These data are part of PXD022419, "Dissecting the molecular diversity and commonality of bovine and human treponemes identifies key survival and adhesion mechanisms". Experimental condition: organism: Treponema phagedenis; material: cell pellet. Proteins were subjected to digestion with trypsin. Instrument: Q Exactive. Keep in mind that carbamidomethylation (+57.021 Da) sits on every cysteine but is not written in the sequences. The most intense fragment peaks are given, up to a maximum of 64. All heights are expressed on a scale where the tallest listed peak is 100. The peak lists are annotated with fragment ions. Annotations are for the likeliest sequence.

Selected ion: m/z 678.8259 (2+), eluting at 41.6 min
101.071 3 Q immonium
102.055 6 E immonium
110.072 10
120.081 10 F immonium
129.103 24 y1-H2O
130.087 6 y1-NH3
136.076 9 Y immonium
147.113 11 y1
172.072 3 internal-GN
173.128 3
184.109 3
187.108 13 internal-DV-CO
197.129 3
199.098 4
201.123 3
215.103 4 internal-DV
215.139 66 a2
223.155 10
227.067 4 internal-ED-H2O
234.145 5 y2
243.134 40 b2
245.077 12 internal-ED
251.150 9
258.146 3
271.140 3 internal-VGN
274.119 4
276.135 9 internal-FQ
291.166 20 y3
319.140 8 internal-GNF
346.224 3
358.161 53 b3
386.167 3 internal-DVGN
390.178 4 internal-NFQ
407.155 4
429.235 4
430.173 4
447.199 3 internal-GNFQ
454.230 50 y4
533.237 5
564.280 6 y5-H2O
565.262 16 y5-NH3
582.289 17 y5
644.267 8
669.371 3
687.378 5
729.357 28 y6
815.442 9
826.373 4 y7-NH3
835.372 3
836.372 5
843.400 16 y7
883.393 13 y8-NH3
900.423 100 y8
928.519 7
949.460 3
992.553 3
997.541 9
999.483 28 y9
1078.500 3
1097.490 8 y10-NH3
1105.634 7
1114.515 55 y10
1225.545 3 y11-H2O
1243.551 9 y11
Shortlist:
1. IEDVGNFQYGSK (0.99)
Modifications: none; Precursor mass error: +1.1 ppm; Cleavages seen: 11 of 11; Residues whose order the peaks leave open: none